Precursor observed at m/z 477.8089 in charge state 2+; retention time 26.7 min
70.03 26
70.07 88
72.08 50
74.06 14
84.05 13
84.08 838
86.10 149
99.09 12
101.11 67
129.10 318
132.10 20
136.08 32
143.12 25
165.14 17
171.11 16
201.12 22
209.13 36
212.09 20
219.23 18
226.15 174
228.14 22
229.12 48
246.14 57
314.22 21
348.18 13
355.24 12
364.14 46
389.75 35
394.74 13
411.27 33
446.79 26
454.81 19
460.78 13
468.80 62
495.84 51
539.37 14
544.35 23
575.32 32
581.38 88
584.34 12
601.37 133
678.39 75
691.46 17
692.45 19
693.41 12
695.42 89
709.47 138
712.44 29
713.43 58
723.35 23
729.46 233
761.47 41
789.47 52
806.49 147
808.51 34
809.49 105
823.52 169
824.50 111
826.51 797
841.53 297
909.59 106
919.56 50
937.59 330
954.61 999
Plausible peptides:
  KPKGKGLNL (0.99)
Modifications: none; Molecular formula: C43H79N13O11; Monoisotopic mass: 953.6022 Da; Precursor error: +1.1 ppm; Backbone bonds with an ion: 7 of 8; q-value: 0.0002; Residues whose order the peaks leave open: G6-L7
Interpreted peaks:
70.03 26 n/a
70.07 88 imm(P)
72.08 50 n/a
74.06 14 n/a
84.05 13 n/a
84.08 838 imm(K-NH3)
86.10 149 imm(L/I)
99.09 12 n/a
101.11 67 a1
129.10 318 n/a
132.10 20 y1
136.08 32 n/a
143.12 25 n/a
165.14 17 n/a
171.11 16 n/a
201.12 22 n/a
209.13 36 b2-NH3
212.09 20 n/a
219.23 18 n/a
226.15 174 b2
228.14 22 y2-H2O
229.12 48 y2-NH3
246.14 57 y2
314.22 21 internal KGK
348.18 13 n/a
355.24 12 b7^2
364.14 46 n/a
389.75 35 n/a
394.74 13 n/a
411.27 33 b4
446.79 26 n/a
454.81 19 n/a
460.78 13 n/a
468.80 62 parent-H2O^2
495.84 51 n/a
539.37 14 b5
544.35 23 y5
575.32 32 n/a
581.38 88 internal PKGKGL
584.34 12 y6-NH3
601.37 133 y6
678.39 75 n/a
691.46 17 b7-H2O
692.45 19 b7-NH3
693.41 12 n/a
695.42 89 n/a
709.47 138 b7
712.44 29 y7-NH3
713.43 58 n/a
723.35 23 n/a
729.46 233 y7
761.47 41 n/a
789.47 52 n/a
806.49 147 b8-NH3
808.51 34 n/a
809.49 105 y8-NH3
823.52 169 b8
824.50 111 n/a
826.51 797 y8
841.53 297 n/a
909.59 106 n/a
919.56 50 n/a
937.59 330 n/a
954.61 999 parent

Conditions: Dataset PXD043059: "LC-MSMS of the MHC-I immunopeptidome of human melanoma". Sample species: Homo sapiens. Recorded for this sample: extract: MHC class I immunoprecipitated peptides. The peptides under study were measured in the absence of a protease digestion step. Note that the instrument was orbitrap.